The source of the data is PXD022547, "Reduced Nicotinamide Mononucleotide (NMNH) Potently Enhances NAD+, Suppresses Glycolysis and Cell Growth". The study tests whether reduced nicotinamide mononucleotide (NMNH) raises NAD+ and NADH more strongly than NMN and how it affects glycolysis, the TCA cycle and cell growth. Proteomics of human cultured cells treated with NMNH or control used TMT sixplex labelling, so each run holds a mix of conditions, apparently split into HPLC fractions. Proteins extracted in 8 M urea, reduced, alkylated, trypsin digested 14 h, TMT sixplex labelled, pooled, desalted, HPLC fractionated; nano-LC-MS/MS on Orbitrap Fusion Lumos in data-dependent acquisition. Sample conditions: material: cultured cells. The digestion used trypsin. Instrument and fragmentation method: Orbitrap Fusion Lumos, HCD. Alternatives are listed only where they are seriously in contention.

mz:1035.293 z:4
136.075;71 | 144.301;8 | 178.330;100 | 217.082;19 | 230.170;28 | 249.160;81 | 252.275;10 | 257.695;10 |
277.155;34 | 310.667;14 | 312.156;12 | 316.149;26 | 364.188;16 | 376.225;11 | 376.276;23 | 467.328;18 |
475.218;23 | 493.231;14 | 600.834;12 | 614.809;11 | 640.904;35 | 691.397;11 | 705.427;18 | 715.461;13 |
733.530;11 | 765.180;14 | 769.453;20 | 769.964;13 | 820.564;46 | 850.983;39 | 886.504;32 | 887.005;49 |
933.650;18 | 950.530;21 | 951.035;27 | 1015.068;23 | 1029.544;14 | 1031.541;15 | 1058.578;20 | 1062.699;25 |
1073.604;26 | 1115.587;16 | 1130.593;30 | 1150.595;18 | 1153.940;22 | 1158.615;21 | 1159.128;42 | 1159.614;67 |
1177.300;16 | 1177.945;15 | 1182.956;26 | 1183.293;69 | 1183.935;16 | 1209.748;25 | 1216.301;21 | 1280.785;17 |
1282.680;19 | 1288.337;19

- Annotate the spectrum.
  136.08 = imm Y | 217.08 = int(SE) | 230.17 = intact tag | 249.16 = a(2) | 277.16 = b(2) | 316.15 = int(SEV) | 364.19 = b(3) | 376.28 = y(1) | 467.33 = y(4)^2 | 475.22 = b(4)-H2O | 493.23 = b(4) | 640.90 = y(7)^2 | 705.43 = y(8)^2 | 733.53 = y(2) | 769.45 = y(9)^2 | 820.56 = y(3) | 850.98 = y(10)^2 | 886.50 = y(11)^2 | 887.01 = y(11)^2 isotope | 933.65 = y(4) | 950.53 = y(12)^2 | 951.04 = y(12)^2 isotope | 1062.70 = y(5) | 1158.62 = y(16)^2 | 1182.96 = y(26)^3 | 1183.29 = y(26)^3 isotope | 1209.75 = y(6) | 1280.79 = y(7)

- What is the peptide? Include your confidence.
  YLSEVASGDNK[+229.1629]QTTVSNSQQAYQEAFEISK[+229.1629]K[+229.1629] - 0.99

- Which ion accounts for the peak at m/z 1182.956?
  The peak at m/z 1182.956 is the ion y(26)^3, which here means the last 26 residues (ASGDNKQTTVSNSQQAYQEAFEISKK), charge 3+.

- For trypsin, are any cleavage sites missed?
  The number of missed sites is 2: after K11 and K30.

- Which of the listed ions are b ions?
  b2, b3 and b4.

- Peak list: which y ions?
  y1, y2, y3, y4, y5, y6, y7, y8, y9, y10, y11, y12, y16 and y26.